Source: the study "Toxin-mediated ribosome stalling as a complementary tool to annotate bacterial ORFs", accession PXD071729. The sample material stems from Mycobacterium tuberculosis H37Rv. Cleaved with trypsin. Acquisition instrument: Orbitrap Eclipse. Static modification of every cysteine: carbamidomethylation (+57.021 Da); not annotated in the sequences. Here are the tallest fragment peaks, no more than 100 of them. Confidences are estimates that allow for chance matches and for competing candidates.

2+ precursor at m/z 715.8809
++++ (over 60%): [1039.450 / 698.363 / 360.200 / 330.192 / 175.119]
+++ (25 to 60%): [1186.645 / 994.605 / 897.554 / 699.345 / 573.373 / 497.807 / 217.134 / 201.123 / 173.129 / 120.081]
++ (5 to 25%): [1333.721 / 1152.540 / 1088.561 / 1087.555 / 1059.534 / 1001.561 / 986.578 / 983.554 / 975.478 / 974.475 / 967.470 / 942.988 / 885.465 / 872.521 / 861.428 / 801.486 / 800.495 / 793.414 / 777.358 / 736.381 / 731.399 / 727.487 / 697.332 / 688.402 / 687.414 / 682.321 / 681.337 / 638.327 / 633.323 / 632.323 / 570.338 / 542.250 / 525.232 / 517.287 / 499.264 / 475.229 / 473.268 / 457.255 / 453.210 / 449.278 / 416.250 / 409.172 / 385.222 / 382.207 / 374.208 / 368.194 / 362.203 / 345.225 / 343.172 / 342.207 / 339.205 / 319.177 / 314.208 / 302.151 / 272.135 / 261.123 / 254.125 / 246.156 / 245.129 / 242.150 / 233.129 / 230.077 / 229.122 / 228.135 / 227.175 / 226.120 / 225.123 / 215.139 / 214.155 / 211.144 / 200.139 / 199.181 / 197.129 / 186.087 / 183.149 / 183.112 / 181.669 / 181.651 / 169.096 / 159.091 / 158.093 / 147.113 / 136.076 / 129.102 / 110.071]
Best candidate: PFGQEALDTLLAR - 90%
Molecular formula: C64H103N17O20 | Calculated monoisotopic mass: 1429.7565 Da | Intensity explained: 21% | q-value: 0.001 | Protein match: ESX-1 secretion system protein EccA1 (eccA1, P9WPH9) | Organism: Mycobacterium tuberculosis
Ions assigned: 120.081 F immonium | 158.093 y1-NH3 | 175.119 y1 | 217.134 a2 | 245.129 b2 | 246.156 y2 | 302.151 b3 | 573.373 y5 | 688.402 y6 | 801.486 y7 | 872.521 y8 | 983.554 y9-H2O | 1001.561 y9 | 1186.645 y11 | 1333.721 y12